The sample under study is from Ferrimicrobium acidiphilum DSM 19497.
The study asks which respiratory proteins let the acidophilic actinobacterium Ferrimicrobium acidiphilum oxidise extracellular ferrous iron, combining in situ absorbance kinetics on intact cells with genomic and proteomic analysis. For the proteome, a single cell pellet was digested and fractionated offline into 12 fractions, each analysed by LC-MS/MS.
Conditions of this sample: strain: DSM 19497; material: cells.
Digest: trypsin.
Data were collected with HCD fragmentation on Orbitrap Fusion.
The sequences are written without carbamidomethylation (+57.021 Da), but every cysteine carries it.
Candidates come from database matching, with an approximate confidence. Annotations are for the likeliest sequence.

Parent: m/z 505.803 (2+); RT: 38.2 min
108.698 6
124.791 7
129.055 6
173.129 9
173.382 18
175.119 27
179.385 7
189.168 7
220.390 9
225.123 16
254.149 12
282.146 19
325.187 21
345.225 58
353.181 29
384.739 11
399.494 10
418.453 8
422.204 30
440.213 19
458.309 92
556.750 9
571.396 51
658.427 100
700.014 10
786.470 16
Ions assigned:
175.119 y1
225.123 b2
254.149 a3
282.146 b3
325.187 a4
345.225 y3
353.181 b4
384.739 y8-18^2+
422.204 b5-18
440.213 b5
458.309 y4
571.396 y5
658.427 y6
Rank 1: (-17.03)-QLGASIIAVR - 0.99
Formula: C45H79N13O13
Matched intensity: 80%
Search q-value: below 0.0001
Observed mass: 1009.591 Da
Stretches of unproven order: Q1-L2, A8-V9